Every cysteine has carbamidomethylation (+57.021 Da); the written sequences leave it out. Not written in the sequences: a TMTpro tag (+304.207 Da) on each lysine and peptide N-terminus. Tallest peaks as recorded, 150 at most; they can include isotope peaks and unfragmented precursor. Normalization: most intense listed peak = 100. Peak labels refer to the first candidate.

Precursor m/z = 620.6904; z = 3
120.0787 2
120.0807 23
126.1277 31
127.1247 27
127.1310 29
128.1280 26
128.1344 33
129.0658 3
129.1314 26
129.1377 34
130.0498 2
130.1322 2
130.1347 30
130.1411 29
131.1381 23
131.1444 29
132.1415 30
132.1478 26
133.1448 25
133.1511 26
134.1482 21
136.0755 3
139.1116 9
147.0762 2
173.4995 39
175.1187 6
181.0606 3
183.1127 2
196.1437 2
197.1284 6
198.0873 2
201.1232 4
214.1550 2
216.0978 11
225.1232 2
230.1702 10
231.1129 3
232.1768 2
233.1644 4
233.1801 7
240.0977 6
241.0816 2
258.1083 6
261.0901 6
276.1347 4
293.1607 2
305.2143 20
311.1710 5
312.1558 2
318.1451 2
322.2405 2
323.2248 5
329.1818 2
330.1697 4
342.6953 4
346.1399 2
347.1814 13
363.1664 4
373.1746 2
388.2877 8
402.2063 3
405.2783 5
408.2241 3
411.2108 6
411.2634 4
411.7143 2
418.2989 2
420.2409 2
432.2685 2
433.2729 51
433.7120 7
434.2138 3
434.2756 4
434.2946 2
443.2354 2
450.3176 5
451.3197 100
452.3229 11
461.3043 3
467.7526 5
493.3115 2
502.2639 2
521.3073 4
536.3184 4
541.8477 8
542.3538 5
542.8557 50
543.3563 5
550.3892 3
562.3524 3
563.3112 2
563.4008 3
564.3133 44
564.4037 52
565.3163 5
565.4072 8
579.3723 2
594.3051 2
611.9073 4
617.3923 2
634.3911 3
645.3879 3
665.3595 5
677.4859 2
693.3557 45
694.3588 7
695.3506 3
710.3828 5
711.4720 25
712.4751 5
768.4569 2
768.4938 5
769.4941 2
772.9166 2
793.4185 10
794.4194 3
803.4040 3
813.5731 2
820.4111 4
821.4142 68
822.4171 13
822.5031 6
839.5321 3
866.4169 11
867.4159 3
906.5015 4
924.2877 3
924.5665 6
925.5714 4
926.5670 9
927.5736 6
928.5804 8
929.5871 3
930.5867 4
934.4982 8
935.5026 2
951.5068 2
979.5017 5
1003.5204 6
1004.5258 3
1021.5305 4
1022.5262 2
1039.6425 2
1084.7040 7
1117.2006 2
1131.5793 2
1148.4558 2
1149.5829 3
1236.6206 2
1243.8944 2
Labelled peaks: y1 +K = 451.3197, y2 +L = 564.4037, y3 +F = 711.4720, y4 +Q = 839.5321, y5 +S = 926.5670, y6 +I = 1039.6425, b1 +Q = 433.2729, b2 +M = 564.3133, b3 +E = 693.3557, b4 +Q = 821.4142, b5 +I = 934.4982, b6 +S = 1021.5305, b7 +Q = 1149.5829, y1-NH3 = 434.2946, y4-NH3 = 822.5031, b4-H2O = 803.4040, b6-H2O = 1003.5204, b7-H2O = 1131.5793, a1 = 405.2783, a2 = 536.3184, a3 = 665.3595, a4 = 793.4185, a5 = 906.5015, internal IS-H2O = 183.1127, internal SQ-H2O = 198.0873, internal IS = 201.1232, internal SQ = 216.0978, internal EQ-H2O = 240.0977, internal EQ = 258.1083, internal ME = 261.0901, internal QF = 276.1347, internal QIS-H2O = 311.1710, internal QIS = 329.1818, internal SQF = 363.1664, F immonium = 120.0807, intact tag = 305.2143, reporter = 126.1277, reporter = 127.1247, reporter = 127.1310, reporter = 128.1280, reporter = 128.1344, reporter = 129.1314, reporter = 129.1377, reporter = 130.1322, reporter = 130.1347, reporter = 130.1411, reporter = 131.1381, reporter = 131.1444, reporter = 132.1415, reporter = 132.1478, reporter = 133.1448, reporter = 133.1511, reporter = 134.1482, b1 isotope = 434.2756, y1 isotope = 452.3229, b2 isotope = 565.3163, y2 isotope = 565.4072, b3 isotope = 694.3588, y3 isotope = 712.4751, a4 isotope = 794.4194, b4 isotope = 822.4171, y5 isotope = 927.5736, b5 isotope = 935.5026, b6-H2O isotope = 1004.5258, b6 isotope = 1022.5262
Call: QMEQISQFLK
Confidence: high, 99%
PTMs: only the fixed ones; Chemical formula: C71[13C]14H140N16[15N]4O23S; Calculated monoisotopic mass: 1859.0472 Da; Intensity explained: 73%; Backbone bonds with an ion: 9 of 9; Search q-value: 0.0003; Source protein: Transgelin-3 (Tagln3, P37805); Location: 89-98; Organism: Rattus norvegicus; Stretches of unproven order: none

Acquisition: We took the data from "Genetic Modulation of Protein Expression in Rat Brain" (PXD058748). The origin of the sample is Rattus norvegicus. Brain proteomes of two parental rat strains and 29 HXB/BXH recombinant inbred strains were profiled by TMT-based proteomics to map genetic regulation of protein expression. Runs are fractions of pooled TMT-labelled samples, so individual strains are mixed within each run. The sample: material: whole brain. Protease for the digest: trypsin. Which instrument and fragmentation? Orbitrap Fusion and HCD.